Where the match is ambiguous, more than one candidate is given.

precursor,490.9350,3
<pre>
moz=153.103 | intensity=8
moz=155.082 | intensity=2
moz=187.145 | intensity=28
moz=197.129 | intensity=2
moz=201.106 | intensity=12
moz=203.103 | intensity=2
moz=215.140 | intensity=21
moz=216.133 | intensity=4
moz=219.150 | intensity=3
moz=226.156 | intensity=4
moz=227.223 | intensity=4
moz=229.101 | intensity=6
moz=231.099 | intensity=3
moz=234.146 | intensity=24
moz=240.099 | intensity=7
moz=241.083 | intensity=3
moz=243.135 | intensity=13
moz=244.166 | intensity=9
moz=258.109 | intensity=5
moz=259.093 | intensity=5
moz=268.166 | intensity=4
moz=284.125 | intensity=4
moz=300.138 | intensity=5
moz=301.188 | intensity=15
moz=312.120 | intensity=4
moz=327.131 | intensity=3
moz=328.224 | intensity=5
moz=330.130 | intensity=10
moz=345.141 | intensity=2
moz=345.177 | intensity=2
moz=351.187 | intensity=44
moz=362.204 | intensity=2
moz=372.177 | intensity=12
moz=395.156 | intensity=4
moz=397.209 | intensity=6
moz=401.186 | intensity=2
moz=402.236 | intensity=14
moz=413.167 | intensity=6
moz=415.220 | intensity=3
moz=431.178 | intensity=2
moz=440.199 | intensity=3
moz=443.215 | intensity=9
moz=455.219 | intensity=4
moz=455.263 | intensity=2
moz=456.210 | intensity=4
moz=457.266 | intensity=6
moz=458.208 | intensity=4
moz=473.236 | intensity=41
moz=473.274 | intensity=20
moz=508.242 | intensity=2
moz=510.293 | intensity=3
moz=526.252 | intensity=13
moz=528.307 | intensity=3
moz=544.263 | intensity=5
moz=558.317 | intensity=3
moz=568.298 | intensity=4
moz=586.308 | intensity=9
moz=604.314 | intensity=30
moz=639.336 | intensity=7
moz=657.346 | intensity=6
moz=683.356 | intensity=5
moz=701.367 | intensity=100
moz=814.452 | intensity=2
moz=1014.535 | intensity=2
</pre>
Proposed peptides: {"TIIEEAIPMATGPK": "very strong"}
Modifications: none
Formula: C65H111N15O21S
Calculated monoisotopic mass: 1469.7800 Da
Mass error: +2.2 ppm
Share of listed intensity explained: 72%
Neutral mass: 1469.783 Da
Order not shown by the fragments: T1-I2, P13-K14
Assigned peaks: y7 at 701.367 | y7++ at 351.187 | y6 at 604.314 | a2 at 187.145 | b2 at 215.140 | y5 at 473.274 | y3 at 301.188 | y4 at 402.236 | internal-IE at 243.135 | internal-PM-CO at 201.106 | internal-IEE at 372.177 | internal-EEA at 330.130 | b5 at 586.308 | y2 at 244.166 | internal-IEEA at 443.215 | b6-H2O at 639.336 | internal-PM at 229.101 | b6 at 657.346 | b4 at 457.266 | b3 at 328.224 | y7-H2O at 683.356 | internal-EE at 259.093 | internal-PMA at 300.138 | b5-H2O at 568.298 | internal-PMATG at 458.208 | internal-EEA-H2O at 312.120 | y2-H2O at 226.156 | internal-EE-H2O at 241.083 | internal-EE-CO at 231.099 | a5 at 558.317 | y8 at 814.452 | internal-GP at 155.082 | y5-H2O at 455.263 | y10 at 1014.535 | b2-H2O at 197.129 | internal-PMAT at 401.186

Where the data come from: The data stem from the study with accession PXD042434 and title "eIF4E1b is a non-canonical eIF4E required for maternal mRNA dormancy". Organism(s): Danio rerio. The digestion used trypsin. Fragment ions were generated by HCD.